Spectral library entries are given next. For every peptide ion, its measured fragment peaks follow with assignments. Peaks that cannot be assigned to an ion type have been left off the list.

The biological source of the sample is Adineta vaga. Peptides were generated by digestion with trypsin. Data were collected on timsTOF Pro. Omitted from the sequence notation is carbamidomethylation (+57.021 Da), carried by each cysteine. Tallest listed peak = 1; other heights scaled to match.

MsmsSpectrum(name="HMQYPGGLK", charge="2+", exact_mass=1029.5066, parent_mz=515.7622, mz=np.array([269.108, 317.219, 325.188, 374.239, 379.156, 397.166, 471.293, 506.754, 532.234, 560.229, 634.355, 714.301, 745.388, 762.416, 771.324, 856.419, 884.416, 893.451]), intensity=np.array([0.217, 0.096, 0.145, 0.058, 0.407, 0.295, 1.000, 0.067, 0.148, 0.555, 0.390, 0.069, 0.157, 0.450, 0.505, 0.074, 0.110, 0.640]), ion=["b_2", "y_3", "internal PGGL", "y_4", "b_3-H2O", "b_3", "y_5", "precursor-H2O 2+", "a_4", "b_4", "y_6", "b_6", "y_7-NH3", "y_7", "b_7", "a_8", "b_8", "y_8"])
P(correct): 99%

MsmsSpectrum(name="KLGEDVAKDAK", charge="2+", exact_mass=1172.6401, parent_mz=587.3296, mz=np.array([242.182, 299.208, 333.175, 469.753, 514.274, 532.306, 543.276, 578.326, 578.821, 642.348, 713.378, 729.376, 746.404, 875.449, 914.466, 932.468, 939.486, 956.507, 1027.545, 1045.553]), intensity=np.array([0.137, 0.194, 0.121, 0.139, 0.294, 0.218, 0.123, 0.316, 0.476, 0.184, 0.298, 0.121, 0.483, 0.105, 0.383, 1.000, 0.105, 0.874, 0.121, 0.855]), ion=["b_2", "b_3", "y_3", "b_9-H2O 2+", "b_10 2+", "y_5", "b_5", "precursor-H2O 2+", "precursor-NH3 2+", "b_6", "b_7", "y_7-NH3", "y_7", "y_8", "y_9-H2O", "y_9", "b_9-NH3", "b_9", "b_10", "y_10"])
P(correct): 99%